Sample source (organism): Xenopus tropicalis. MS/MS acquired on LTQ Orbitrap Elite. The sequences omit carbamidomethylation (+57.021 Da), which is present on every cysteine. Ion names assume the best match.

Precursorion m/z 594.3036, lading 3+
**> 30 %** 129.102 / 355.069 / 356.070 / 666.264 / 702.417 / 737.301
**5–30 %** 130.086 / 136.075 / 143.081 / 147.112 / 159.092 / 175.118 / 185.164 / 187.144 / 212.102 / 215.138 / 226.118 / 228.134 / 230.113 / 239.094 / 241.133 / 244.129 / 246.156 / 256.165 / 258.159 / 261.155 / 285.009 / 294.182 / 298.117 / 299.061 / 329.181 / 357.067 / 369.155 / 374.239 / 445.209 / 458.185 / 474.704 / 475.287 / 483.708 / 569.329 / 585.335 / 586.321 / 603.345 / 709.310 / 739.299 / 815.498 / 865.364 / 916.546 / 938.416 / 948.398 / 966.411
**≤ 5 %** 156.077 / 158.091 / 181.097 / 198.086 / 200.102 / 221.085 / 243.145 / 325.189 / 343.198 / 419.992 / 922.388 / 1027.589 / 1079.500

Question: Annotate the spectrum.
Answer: y1 at 147.112, y2 at 261.155, y3 at 374.239, y4 at 475.287, y5 at 603.345, y6 at 702.417, y7 at 815.498, y8 at 916.546, b4++ at 298.117, b5 at 666.264, b6 at 737.301, b6++ at 369.155, b7 at 865.364, b8 at 966.411, b8++ at 483.708, b9 at 1079.500, y1-H2O at 129.102, y1-NH3 at 130.086, y2-H2O at 243.145, y2-NH3 at 244.129, y5-H2O at 585.335, y5-NH3 at 586.321, y6-NH3++ at 343.198, b8-H2O at 948.398, b8-H2O++ at 474.704, a6 at 709.310, a8 at 938.416, int AA at 143.081, int TL-CO at 187.144, int AQ at 200.102, int QT-H2O at 212.102, int TL at 215.138, int VQ at 228.134, int QT at 230.113, int VQT at 329.181, immonium Y at 136.075

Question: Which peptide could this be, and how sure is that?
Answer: RCYDAAQTLVQTLNK
Est. probability: 0.99
Could also be: n/a

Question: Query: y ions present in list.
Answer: y1, y2, y3, y4, y5, y6, y7 and y8.

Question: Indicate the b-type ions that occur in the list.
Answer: b4, b5, b6, b7, b8 and b9.

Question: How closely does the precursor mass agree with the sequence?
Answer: Calculated m/z 594.3052 implies an error of -2.7 ppm.

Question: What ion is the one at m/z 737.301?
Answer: At m/z 737.301: b6, corresponding to the first 6 residues (RCYDAA), charge 1+.